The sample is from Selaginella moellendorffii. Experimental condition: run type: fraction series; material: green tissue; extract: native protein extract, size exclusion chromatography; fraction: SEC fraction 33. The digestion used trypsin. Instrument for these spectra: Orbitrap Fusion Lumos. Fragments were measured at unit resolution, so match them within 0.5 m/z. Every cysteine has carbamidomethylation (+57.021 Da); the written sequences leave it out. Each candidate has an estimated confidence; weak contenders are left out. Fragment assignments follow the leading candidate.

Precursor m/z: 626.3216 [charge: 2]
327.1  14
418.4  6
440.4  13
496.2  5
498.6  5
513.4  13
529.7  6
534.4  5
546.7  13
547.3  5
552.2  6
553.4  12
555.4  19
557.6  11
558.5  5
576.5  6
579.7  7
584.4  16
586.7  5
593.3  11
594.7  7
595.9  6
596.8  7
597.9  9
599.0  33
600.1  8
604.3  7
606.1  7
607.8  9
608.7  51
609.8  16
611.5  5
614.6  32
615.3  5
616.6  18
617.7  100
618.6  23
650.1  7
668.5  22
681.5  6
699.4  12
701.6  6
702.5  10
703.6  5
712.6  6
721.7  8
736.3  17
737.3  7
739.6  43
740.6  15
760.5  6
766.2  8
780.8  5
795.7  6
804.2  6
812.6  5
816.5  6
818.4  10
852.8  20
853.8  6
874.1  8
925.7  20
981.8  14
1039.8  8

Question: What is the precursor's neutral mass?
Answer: 1250.629 Da, found by subtracting 1.00728 from the m/z and multiplying the difference by 2.

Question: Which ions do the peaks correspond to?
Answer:
- 327.1: y3 +NGH
- 440.4: y4 +I
- 553.4: y5 +I
- 668.5: y6 +D
- 739.6: y7 +A
- 852.8: y8 +I
- 981.8: y9 +E
- 555.4: y10²⁺ +Q
- 513.4: b5
- 584.4: b6 +A
- 699.4: b7 +D
- 812.6: b8 +I
- 925.7: b9 +I
- 1039.8: b10 +N
- 681.5: b7-H2O
- 617.7: prec-H2O²⁺
- 740.6: y7 iso1
- 853.8: y8 iso1

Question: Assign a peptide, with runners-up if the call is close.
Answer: AAQEIADIINGH [high]

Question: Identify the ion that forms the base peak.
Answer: That's prec-H2O²⁺ at m/z 617.7, in other words the whole peptide after loss of water.

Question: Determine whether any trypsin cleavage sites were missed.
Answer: No, none.

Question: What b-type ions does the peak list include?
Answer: b5, b6, b7, b8, b9 and b10.

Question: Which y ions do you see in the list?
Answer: y3, y4, y5, y6, y7, y8, y9 and y10.